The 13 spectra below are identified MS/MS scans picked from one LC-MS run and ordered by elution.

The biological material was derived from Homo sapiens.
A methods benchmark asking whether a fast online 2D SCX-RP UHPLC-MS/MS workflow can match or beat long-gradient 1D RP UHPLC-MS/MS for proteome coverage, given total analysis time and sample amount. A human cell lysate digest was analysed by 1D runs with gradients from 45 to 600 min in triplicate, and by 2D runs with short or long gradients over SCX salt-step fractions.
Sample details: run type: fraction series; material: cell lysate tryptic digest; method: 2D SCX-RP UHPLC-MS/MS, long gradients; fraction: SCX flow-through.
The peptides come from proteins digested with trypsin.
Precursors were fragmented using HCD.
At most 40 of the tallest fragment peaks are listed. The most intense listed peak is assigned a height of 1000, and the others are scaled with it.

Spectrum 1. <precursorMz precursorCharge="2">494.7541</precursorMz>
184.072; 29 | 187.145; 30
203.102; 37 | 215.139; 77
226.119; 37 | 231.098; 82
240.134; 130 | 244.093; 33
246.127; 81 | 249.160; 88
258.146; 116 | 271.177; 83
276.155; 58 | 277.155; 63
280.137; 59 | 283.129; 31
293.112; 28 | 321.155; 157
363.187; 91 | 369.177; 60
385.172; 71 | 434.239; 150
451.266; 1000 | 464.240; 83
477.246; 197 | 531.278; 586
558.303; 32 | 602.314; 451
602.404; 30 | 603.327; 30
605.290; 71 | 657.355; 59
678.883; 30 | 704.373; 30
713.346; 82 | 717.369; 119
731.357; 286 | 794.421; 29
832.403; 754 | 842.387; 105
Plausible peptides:
#1 (+43.01)-ITEAPASEK (prob. 99%)
What each peak is: {"832.403": "y8", "531.278": "y5", "602.314": "y6", "731.357": "y7", "240.134": "b2-H2O", "258.146": "b2", "842.387": "b8", "363.187": "y3", "713.346": "b7", "231.098": "int. TE", "385.172": "int. PASE", "369.177": "b3-H2O", "276.155": "y2", "203.102": "int. TE-CO"}

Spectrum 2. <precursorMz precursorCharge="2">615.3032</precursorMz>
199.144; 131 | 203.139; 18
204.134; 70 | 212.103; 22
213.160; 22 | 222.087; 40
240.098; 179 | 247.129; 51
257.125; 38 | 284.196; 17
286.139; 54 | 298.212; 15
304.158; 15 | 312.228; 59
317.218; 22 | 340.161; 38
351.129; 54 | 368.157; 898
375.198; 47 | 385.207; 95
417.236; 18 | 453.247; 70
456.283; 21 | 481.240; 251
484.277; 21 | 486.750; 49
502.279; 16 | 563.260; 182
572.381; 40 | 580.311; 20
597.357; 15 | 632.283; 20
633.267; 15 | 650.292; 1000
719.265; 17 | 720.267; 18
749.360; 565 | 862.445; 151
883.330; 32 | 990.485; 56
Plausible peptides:
#1 (-17.03)-QQQLVSGMAER (prob. 99%)
What each peak is: {"650.292": "y6", "368.157": "b3", "749.360": "y7", "481.240": "b4", "563.260": "y5", "240.098": "b2", "862.445": "y8", "453.247": "a4", "351.129": "b3-NH3", "486.750": "y9-H2O++", "375.198": "y3", "222.087": "b2-H2O", "257.125": "int. QQ", "340.161": "a3", "213.160": "int. LV", "212.103": "a2", "632.283": "y6-H2O", "580.311": "b5", "633.267": "y6-NH3", "304.158": "y2"}

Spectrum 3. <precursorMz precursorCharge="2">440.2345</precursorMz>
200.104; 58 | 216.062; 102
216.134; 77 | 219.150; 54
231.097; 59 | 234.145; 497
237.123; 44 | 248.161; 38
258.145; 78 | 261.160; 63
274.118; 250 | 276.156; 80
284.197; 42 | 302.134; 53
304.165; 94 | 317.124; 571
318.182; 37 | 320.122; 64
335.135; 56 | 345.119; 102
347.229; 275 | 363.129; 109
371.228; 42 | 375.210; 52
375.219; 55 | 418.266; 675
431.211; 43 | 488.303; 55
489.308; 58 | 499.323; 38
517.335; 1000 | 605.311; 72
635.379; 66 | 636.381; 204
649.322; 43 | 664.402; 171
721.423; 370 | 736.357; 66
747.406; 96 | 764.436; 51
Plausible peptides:
#1 (+43.01)-DGFVALSK (prob. 99%)
What each peak is: {"517.335": "y5", "418.266": "y4", "234.145": "y2", "721.423": "y7", "347.229": "y3", "664.402": "y6", "363.129": "b3", "216.062": "b2", "345.119": "b3-H2O", "304.165": "int. GFV", "216.134": "y2-H2O", "335.135": "a3", "371.228": "int. VALS", "284.197": "int. VAL", "499.323": "y5-H2O", "318.182": "int. FVA"}

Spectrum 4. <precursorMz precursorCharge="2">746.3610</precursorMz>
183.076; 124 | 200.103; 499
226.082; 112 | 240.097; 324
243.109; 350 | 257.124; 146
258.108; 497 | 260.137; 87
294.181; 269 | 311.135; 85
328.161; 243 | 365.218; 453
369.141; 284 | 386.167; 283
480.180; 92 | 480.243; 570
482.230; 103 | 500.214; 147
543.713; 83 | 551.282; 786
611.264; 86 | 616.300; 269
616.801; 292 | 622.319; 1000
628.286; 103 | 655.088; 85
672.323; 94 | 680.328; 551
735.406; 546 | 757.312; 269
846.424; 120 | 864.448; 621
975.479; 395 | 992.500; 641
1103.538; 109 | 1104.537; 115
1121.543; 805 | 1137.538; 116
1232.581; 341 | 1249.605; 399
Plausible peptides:
#1 (+43.01)-AQQEQELAADAFK (prob. 99%)
What each peak is: {"622.319": "y6", "1121.543": "y10", "551.282": "y5", "992.500": "y9", "864.448": "y8", "480.243": "y4", "680.328": "y12-H2O++", "735.406": "y7", "258.108": "int. QE", "365.218": "y3", "1249.605": "y11", "975.479": "y9-NH3", "243.109": "b2", "1232.581": "y11-NH3", "240.097": "int. QE-H2O", "616.801": "y11-H2O++ isotope", "386.167": "int. QQE", "294.181": "y2", "616.300": "y11-H2O++", "757.312": "b6", "500.214": "b4", "257.124": "int. QQ", "1104.537": "y10-H2O isotope", "226.082": "b2-NH3", "1103.538": "y10-H2O"}

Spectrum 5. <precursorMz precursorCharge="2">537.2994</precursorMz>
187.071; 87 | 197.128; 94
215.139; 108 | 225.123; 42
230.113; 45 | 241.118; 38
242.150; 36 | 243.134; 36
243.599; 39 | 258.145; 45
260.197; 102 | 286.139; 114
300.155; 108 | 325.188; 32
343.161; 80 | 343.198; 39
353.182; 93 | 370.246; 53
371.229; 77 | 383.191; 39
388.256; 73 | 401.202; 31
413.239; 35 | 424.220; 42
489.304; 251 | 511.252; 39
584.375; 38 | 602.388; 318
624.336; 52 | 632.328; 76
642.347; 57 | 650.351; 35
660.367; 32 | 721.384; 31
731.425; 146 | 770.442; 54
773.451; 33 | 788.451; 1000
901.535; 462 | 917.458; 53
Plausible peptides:
#1 (+43.01)-EIGELTQLK (prob. 99%)
What each peak is: {"788.451": "y7", "901.535": "y8", "602.388": "y5", "489.304": "y4", "731.425": "y6", "286.139": "b2", "300.155": "int. IGE", "215.139": "int. LT", "260.197": "y2", "197.128": "int. LT-H2O", "187.071": "int. GE", "343.161": "b3", "371.229": "y3-NH3", "388.256": "y3", "770.442": "y7-H2O", "370.246": "y3-H2O", "258.145": "a2", "230.113": "int. TQ", "225.123": "int. EL-H2O", "343.198": "int. LTQ", "584.375": "y5-H2O", "242.150": "int. QL", "243.134": "int. EL", "413.239": "int. IGEL", "325.188": "int. LTQ-H2O", "401.202": "int. GELT"}

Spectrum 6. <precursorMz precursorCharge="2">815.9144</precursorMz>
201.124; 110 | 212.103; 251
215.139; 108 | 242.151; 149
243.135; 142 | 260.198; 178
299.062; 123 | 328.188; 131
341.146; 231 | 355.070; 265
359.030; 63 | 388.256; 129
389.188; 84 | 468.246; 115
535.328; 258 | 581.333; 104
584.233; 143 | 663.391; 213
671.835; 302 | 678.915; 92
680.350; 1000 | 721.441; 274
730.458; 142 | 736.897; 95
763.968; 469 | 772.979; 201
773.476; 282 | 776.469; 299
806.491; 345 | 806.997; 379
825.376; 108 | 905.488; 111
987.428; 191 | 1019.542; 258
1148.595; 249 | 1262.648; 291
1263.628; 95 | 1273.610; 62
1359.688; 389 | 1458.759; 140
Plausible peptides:
#1 (+43.01)-DIPNENELQFQIK (prob. 99%)
What each peak is: {"680.350": "y11++", "1359.688": "y11", "671.835": "y11-NH3++", "776.469": "y6", "1262.648": "y10", "535.328": "y4", "1019.542": "y8", "212.103": "int. PN", "1148.595": "y9", "341.146": "int. PNE", "663.391": "y5", "260.198": "y2", "242.151": "int. LQ", "584.233": "int. PNENE", "243.135": "int. EL", "388.256": "y3", "215.139": "int. EL-CO", "736.897": "y12++"}

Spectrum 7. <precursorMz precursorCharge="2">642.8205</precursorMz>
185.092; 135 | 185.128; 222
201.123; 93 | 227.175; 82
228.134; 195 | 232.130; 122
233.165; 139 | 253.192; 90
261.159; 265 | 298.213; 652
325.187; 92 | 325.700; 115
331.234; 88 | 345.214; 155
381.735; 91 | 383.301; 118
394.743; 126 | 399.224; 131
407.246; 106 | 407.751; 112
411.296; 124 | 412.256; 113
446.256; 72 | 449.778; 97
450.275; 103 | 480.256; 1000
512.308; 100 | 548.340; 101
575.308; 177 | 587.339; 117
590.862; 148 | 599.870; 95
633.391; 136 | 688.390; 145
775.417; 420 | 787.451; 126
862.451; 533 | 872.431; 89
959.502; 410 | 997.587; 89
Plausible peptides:
#1 (-17.03)-QDVPSSLEDALK (prob. 99%)
What each peak is: {"480.256": "y9++", "862.451": "y8", "775.417": "y7", "959.502": "y9", "575.308": "y5", "688.390": "y6", "331.234": "y3", "446.256": "y4"}

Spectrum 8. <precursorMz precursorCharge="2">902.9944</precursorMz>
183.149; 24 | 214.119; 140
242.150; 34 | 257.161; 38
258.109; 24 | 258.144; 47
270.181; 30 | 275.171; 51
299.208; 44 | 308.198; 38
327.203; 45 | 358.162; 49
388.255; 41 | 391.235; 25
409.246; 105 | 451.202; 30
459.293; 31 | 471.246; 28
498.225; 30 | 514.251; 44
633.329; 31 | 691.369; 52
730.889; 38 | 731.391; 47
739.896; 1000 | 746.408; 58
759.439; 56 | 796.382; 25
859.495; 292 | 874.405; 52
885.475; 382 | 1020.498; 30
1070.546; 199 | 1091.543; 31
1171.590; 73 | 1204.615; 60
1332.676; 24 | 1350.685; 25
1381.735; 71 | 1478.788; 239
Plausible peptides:
#1 (+43.01)-LGLPPLTPEQQEALQK (prob. 99%)
What each peak is: {"739.896": "y13++", "1478.788": "y13", "1070.546": "y9", "214.119": "b2", "409.246": "int. PPLT", "1171.590": "y10", "1381.735": "y12", "691.369": "y12++", "275.171": "y2", "258.144": "y2-NH3", "731.391": "y13-H2O++ isotope", "327.203": "b3", "299.208": "a3", "388.255": "y3", "308.198": "int. LPP", "730.889": "y13-H2O++", "257.161": "y2-H2O", "242.150": "int. LQ", "459.293": "y4", "258.109": "int. EQ"}

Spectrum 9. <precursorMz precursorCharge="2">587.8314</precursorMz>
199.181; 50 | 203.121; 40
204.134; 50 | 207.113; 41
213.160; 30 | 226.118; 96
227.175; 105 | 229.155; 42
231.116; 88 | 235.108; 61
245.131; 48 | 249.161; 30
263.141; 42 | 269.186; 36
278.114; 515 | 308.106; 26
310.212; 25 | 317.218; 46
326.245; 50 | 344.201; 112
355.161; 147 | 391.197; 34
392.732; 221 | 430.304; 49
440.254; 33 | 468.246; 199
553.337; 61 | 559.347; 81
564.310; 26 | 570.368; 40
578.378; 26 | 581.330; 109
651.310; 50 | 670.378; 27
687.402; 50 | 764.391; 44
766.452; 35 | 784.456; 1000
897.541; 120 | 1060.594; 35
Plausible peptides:
#1 (+43.01)-AYLPQELLGK (prob. 99%)
What each peak is: {"784.456": "y7", "278.114": "b2", "392.732": "y7++", "468.246": "int. LPQE", "355.161": "int. PQE", "897.541": "y8", "581.330": "int. PQELL", "227.175": "int. LL", "226.118": "int. PQ", "559.347": "y5", "199.181": "int. LL-CO", "204.134": "y2", "687.402": "y6", "430.304": "y4", "317.218": "y3", "1060.594": "y9", "766.452": "y7-H2O", "391.197": "b3", "670.378": "y6-NH3"}

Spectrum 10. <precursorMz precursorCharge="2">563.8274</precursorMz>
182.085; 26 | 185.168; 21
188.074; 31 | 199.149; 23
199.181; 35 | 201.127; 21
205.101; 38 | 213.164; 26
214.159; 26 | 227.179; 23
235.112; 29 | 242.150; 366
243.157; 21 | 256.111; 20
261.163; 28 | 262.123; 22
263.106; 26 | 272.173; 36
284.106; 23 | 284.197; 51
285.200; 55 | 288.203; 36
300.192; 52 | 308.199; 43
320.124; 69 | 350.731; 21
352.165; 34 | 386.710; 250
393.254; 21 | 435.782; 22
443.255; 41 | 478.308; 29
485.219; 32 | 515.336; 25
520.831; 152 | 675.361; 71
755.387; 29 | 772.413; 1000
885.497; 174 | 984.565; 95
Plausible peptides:
#1 (+43.01)-VVLPC(+57.02)NLLR (prob. 99%)
What each peak is: {"772.413": "y6", "242.150": "b2", "386.710": "y6++", "885.497": "y7", "984.565": "y8", "675.361": "y5", "443.255": "y7++", "288.203": "y2", "485.219": "int. LPC(+57.02)N", "755.387": "y6-NH3"}

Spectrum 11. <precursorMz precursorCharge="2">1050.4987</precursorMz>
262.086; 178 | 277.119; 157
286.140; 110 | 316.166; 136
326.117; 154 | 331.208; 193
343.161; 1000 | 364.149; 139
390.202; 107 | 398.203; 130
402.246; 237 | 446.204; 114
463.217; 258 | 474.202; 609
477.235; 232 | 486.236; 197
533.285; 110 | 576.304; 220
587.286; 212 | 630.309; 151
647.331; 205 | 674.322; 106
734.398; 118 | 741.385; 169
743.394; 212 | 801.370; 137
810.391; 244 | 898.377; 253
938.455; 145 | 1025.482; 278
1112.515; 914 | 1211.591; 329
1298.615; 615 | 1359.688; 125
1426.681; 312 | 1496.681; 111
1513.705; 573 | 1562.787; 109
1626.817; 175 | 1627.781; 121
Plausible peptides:
#1 (+43.01)-LEGMLSQSVSSQYNMAGVR (prob. 99%)
What each peak is: {"343.161": "b3", "1112.515": "y10", "1298.615": "y12", "474.202": "b4", "1513.705": "y14", "1211.591": "y11", "1426.681": "y13", "1025.482": "y9", "810.391": "y7", "402.246": "y4", "587.286": "b5", "647.331": "y6", "331.208": "y3", "630.309": "y6-NH3", "938.455": "y8", "446.204": "a4", "1496.681": "y14-NH3", "286.140": "b2", "533.285": "y5", "674.322": "b6"}

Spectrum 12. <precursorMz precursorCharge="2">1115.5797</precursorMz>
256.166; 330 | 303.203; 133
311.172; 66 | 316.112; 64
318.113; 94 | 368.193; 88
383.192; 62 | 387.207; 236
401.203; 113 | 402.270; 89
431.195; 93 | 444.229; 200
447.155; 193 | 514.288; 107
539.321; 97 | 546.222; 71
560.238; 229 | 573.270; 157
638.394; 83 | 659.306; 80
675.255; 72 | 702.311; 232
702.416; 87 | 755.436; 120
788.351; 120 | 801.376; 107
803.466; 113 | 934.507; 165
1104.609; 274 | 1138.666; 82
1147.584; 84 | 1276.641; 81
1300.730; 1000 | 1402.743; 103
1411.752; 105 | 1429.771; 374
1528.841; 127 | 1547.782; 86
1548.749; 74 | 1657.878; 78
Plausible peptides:
#1 (+43.01)-VIMGEEVEPVGLMTGSGVVGVK (prob. 99%)
What each peak is: {"1300.730": "y14", "1429.771": "y15", "256.166": "b2", "1104.609": "y12", "387.207": "b3", "702.311": "b6", "444.229": "b4", "447.155": "int. MGEE", "934.507": "y10", "573.270": "b5", "303.203": "y3", "1528.841": "y16", "803.466": "y9", "801.376": "b7", "1411.752": "y15-H2O", "318.113": "int. MGE", "431.195": "int. IMGE", "402.270": "y4", "702.416": "y8", "1657.878": "y17", "316.112": "int. GEE", "383.192": "int. EPVG"}

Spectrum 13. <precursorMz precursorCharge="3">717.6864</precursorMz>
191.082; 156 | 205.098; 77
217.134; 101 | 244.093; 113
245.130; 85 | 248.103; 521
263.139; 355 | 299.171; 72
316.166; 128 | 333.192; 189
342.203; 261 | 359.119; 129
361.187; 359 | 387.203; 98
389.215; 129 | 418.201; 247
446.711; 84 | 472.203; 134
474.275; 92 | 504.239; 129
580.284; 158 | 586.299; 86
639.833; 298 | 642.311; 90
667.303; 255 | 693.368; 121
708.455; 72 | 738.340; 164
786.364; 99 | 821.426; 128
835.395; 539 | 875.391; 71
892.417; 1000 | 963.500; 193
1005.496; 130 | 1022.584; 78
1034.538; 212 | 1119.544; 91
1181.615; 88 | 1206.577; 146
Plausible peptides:
#1 (+43.01)-FGLLDQDLSNIGPAYDNQK (prob. 99%)
What each peak is: {"892.417": "y8", "835.395": "y7", "248.103": "b2", "361.187": "b3", "342.203": "int. LLD", "667.303": "y5", "418.201": "y7++", "333.192": "a3", "738.340": "y6", "191.082": "b1", "1206.577": "y11", "472.203": "int. LDQD", "1005.496": "y9", "359.119": "int. DQD", "389.215": "y3", "504.239": "y4", "244.093": "int. DQ", "474.275": "b4", "1119.544": "y10", "446.711": "y8++", "875.391": "y8-NH3"}